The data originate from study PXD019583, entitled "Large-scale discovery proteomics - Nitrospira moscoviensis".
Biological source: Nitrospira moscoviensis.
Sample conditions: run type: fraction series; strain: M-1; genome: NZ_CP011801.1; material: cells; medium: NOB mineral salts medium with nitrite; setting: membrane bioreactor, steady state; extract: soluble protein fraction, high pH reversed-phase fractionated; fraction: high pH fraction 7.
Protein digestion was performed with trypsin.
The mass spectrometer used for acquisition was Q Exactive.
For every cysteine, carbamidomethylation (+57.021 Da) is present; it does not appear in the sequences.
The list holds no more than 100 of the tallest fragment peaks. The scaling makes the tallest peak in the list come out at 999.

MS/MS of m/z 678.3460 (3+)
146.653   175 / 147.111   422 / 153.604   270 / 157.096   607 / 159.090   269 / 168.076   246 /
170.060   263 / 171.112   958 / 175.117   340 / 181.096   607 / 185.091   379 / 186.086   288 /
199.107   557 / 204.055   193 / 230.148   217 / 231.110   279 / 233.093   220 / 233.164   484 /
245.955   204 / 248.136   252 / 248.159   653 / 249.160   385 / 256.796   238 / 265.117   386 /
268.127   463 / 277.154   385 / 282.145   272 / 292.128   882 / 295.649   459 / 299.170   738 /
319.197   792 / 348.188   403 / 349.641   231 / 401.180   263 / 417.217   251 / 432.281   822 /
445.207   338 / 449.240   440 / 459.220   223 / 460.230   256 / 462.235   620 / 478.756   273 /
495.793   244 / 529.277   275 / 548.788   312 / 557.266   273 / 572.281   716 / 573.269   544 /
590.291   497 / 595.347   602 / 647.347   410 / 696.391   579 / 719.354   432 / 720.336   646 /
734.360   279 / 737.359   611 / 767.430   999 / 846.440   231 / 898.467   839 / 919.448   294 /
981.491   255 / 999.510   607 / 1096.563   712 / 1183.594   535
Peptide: QGLYQFISPTMATYLATK
P(correct): 0.90
PTMs: none
Chemical formula: C94H145N21O27S
Calculated mass: 2032.0339 Da
Precursor error: -8.7 ppm
Bonds covered: 16 of 17
Source protein: PIN domain-containing protein (NITMOv2_3173, A0A0K2GG26)
Neutral mass: 2032.016 Da
Order not shown by the fragments: Q1-G2
Explained peaks:
147.111 y1
157.096 internal SP-CO
168.076 b2-H2O
171.112 internal GL
181.096 internal PT-H2O
185.091 internal SP
186.086 b2
199.107 internal PT
230.148 y2-H2O
233.093 internal TM
248.159 y2
249.160 internal LY-CO
265.117 internal TY
277.154 internal LY
282.145 b3-NH3
292.128 internal YQ
299.170 b3
319.197 y3
348.188 internal FIS
432.281 y4
445.207 b4-NH3
449.240 internal ATYL
462.235 b4
548.788 y10²⁺
572.281 b5-H2O
573.269 b5-NH3
590.291 b5
595.347 y5
696.391 y6
719.354 b6-H2O
720.336 b6-NH3
737.359 b6
767.430 y7
898.467 y8
981.491 y9-H2O
999.510 y9
1096.563 y10
1183.594 y11